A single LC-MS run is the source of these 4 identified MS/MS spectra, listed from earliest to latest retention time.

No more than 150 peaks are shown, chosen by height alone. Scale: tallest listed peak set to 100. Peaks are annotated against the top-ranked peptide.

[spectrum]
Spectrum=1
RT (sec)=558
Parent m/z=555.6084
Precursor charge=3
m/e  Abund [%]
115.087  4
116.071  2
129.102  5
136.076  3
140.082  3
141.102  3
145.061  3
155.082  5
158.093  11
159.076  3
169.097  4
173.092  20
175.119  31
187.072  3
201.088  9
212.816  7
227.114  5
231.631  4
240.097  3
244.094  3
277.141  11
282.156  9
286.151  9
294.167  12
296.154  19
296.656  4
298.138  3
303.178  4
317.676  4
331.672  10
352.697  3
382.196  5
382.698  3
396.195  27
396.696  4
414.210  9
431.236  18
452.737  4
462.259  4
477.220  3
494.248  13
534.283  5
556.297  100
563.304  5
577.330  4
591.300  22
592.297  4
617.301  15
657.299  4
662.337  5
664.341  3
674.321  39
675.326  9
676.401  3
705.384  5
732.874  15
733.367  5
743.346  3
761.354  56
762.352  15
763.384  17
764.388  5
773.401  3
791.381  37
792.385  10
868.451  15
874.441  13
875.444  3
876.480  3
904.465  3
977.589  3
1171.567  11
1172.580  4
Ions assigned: 175.119 = y1 | 303.178 = y2 | 431.236 = y3 | 617.301 = y5 | 674.321 = y6 | 761.354 = y7 | 874.441 = y8 | 1171.567 = y11 | 664.341 = y12^2 | 732.874 = y13^2 | 201.088 = b2 | 494.248 = b4 | 591.300 = b5 | 296.154 = b5^2 | 662.337 = b6 | 331.672 = b6^2 | 791.381 = b7 | 396.195 = b7^2 | 904.465 = b8 | 452.737 = b8^2 | 158.093 = y1-NH3 | 286.151 = y2-NH3 | 414.210 = y3-NH3 | 657.299 = y6-NH3 | 743.346 = y7-H2O | 477.220 = b4-NH3 | 173.092 = a2 | 563.304 = a5 | 763.384 = a7 | 141.102 = internal PA-CO | 145.061 = internal SG | 159.076 = internal GE-CO | 169.097 = internal PA | 187.072 = internal GE | 244.094 = internal GGE | 294.167 = internal HR | 298.138 = internal PAE | 462.259 = internal HRPA | 296.656 = b5^2 M+1 | 396.696 = b7^2 M+1 | 675.326 = y6 M+1 | 762.352 = y7 M+1 | 764.388 = a7 M+1 | 792.385 = b7 M+1 | 875.444 = y8 M+1 | 1172.580 = y11 M+1
ID: AEHRPAELSGGEQQR
Confidence: secure, 99%
Theoretical neutral mass: 1663.8026 Da
From protein: Lipoprotein-releasing system ATP-binding protein (SAMN04488557_2047, A0A1I7NGB6)
Position in protein: 143-157

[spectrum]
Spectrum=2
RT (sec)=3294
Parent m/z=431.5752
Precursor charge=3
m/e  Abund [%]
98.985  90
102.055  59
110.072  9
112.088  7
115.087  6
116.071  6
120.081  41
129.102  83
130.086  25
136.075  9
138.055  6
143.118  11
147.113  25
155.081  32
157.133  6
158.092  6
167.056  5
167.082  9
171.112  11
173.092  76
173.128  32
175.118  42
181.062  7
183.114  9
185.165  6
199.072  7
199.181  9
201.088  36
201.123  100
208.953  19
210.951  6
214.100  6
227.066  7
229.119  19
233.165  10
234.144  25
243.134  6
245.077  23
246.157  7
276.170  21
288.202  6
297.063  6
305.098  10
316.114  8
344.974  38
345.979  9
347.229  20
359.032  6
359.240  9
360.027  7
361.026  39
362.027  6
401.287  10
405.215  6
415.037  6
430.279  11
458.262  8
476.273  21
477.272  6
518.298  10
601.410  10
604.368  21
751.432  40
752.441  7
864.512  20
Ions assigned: 147.113 = y1 | 234.144 = y2 | 347.229 = y3 | 476.273 = y4 | 604.368 = y5 | 751.432 = y6 | 864.512 = y7 | 201.088 = b2 | 316.114 = b3 | 129.102 = y1-H2O | 130.086 = y1-NH3 | 458.262 = y4-H2O | 173.092 = a2 | 405.215 = internal FKE | 518.298 = internal IFKE | 102.055 = imm. E | 120.081 = imm. F | 477.272 = y4 M+1 | 752.441 = y6 M+1
ID: AEDIIFKELSK
Confidence: secure, 99%
Theoretical neutral mass: 1291.7024 Da
From protein: Inositol-1-monophosphatase (SAMN04488557_0842, A0A1I7MZC6)
Position in protein: 50-60

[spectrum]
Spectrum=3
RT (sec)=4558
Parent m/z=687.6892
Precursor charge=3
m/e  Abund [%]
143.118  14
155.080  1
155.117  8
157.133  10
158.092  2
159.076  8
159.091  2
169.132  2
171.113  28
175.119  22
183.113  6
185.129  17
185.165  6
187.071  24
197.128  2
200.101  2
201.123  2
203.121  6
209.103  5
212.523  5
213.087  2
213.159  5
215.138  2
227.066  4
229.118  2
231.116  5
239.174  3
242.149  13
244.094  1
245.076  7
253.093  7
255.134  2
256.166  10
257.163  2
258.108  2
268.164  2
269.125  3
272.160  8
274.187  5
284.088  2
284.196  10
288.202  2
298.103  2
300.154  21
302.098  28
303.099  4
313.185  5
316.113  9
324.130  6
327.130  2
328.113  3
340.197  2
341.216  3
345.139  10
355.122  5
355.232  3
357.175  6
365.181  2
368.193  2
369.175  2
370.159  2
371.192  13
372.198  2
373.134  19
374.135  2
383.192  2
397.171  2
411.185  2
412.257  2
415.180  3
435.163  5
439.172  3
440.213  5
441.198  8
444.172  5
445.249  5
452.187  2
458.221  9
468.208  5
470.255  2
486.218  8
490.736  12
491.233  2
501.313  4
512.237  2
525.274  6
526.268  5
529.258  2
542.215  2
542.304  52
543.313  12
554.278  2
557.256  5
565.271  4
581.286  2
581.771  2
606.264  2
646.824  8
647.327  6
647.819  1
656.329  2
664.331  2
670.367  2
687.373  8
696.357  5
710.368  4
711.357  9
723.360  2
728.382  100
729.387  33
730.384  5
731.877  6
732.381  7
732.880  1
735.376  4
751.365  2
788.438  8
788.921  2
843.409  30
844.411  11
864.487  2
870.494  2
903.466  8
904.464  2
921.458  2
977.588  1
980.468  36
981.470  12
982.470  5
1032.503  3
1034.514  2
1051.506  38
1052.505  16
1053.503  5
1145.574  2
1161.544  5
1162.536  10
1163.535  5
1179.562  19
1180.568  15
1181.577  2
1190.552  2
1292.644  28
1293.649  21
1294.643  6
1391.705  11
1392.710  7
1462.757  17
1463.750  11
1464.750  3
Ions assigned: 175.119 = y1 | 274.187 = y2 | 445.249 = y4 | 542.304 = y5 | 728.382 = y6 | 843.409 = y7 | 980.468 = y8 | 490.736 = y8^2 | 1051.506 = y9 | 1179.562 = y10 | 1292.644 = y11 | 646.824 = y11^2 | 1391.705 = y12 | 696.357 = y12^2 | 1462.757 = y13 | 731.877 = y13^2 | 171.113 = b2 | 300.154 = b3 | 415.180 = b4 | 486.218 = b5 | 158.092 = y1-NH3 | 257.163 = y2-NH3 | 525.274 = y5-NH3 | 711.357 = y6-NH3 | 1161.544 = y10-H2O | 1162.536 = y10-NH3 | 581.771 = y10-NH3^2 | 723.360 = y13-NH3^2 | 397.171 = b4-H2O | 468.208 = b5-H2O | 581.286 = b6-H2O | 864.487 = b9-H2O | 751.365 = b14-H2O^2 | 143.118 = a2 | 272.160 = a3 | 458.221 = a5 | 155.080 = internal PG | 157.133 = internal AI-CO | 159.076 = internal GE-CO | 185.129 = internal AI | 185.165 = internal VL-CO | 187.071 = internal GE | 200.101 = internal QA | 209.103 = internal AH | 213.159 = internal VL | 227.066 = internal ED-H2O | 242.149 = internal LQ | 245.076 = internal ED | 253.093 = internal HD | 256.166 = internal AIA | 269.125 = internal PGN | 284.088 = internal GED-H2O | 284.196 = internal IAV | 298.103 = internal EDA-H2O | 302.098 = internal GED | 313.185 = internal LQA | 316.113 = internal EDA | 324.130 = internal AHD | 341.216 = internal VLQ | 355.232 = internal AIAV | 368.193 = internal PGNV | 371.192 = internal DAIA | 373.134 = internal GEDA | 412.257 = internal AVLQ | 439.172 = internal HDW | 452.187 = internal QAHD | 159.091 = imm. W | 303.099 = internal GED M+1 | 372.198 = internal DAIA M+1 | 374.135 = internal GEDA M+1 | 647.327 = y11^2 M+1 | 729.387 = y6 M+1 | 730.384 = y6 M+2 | 732.381 = y13^2 M+1 | 732.880 = y13^2 M+2 | 844.411 = y7 M+1 | 981.470 = y8 M+1 | 982.470 = y8 M+2 | 1052.505 = y9 M+1 | 1053.503 = y9 M+2 | 1163.535 = y10-NH3 M+1 | 1180.568 = y10 M+1 | 1181.577 = y10 M+2 | 1293.649 = y11 M+1 | 1294.643 = y11 M+2 | 1392.710 = y12 M+1 | 1463.750 = y13 M+1 | 1464.750 = y13 M+2
ID: IGEDAIAVLQAHDWPGNVR
Confidence: secure, 99%
Theoretical neutral mass: 2060.0439 Da

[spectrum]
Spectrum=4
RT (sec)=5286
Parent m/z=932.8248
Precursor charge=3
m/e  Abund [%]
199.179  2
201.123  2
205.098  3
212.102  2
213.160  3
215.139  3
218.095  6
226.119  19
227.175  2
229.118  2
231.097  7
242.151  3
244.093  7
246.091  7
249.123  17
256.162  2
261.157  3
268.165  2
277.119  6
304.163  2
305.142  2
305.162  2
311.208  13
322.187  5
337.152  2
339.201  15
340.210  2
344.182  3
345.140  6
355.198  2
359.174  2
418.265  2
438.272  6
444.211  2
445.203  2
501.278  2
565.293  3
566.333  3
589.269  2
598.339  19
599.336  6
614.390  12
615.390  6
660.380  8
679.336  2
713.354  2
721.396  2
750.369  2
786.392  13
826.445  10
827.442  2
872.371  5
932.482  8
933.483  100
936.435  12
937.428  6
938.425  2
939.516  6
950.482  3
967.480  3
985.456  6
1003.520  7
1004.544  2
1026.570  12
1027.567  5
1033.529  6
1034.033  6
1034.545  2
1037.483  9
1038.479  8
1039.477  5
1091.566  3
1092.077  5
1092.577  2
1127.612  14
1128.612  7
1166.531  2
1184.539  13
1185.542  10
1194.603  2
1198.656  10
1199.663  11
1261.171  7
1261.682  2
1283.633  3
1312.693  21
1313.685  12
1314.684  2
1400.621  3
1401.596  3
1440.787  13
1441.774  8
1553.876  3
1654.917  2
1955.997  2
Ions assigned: 322.187 = y2 | 598.339 = y4 | 713.354 = y5 | 826.445 = y6 | 939.516 = y7 | 1026.570 = y8 | 1127.612 = y9 | 1198.656 = y10 | 1312.693 = y11 | 1440.787 = y12 | 1553.876 = y13 | 1654.917 = y14 | 1091.566 = y19^2 | 277.119 = b2 | 445.203 = b4 | 305.162 = y2-NH3 | 1033.529 = y18-NH3^2 | 249.123 = a2 | 226.119 = internal PAG | 242.151 = internal AGL | 339.201 = internal PAGL | 344.182 = internal ETI | 345.140 = internal NET | 438.272 = internal PAGLV | 566.333 = internal PAGLVQ | 827.442 = y6 M+1 | 1027.567 = y8 M+1 | 1034.033 = y18-NH3^2 M+1 | 1092.077 = y19^2 M+1 | 1092.577 = y19^2 M+2 | 1128.612 = y9 M+1 | 1199.663 = y10 M+1 | 1313.685 = y11 M+1 | 1314.684 = y11 M+2
ID: FEPAGLVQGNETIKNATSILDYIFR
Confidence: secure, 99%
Theoretical neutral mass: 2795.4494 Da

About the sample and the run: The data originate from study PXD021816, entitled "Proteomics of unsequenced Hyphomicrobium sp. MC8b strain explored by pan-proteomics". The biological material was derived from Hyphomicrobium sp. MC8b. Recorded for this sample: strain: MC8b; material: cells; medium: mineral minimal medium; time: exponential phase; genome: PRJEB40967. Digestion was done with trypsin. Which instrument? Q Exactive HF.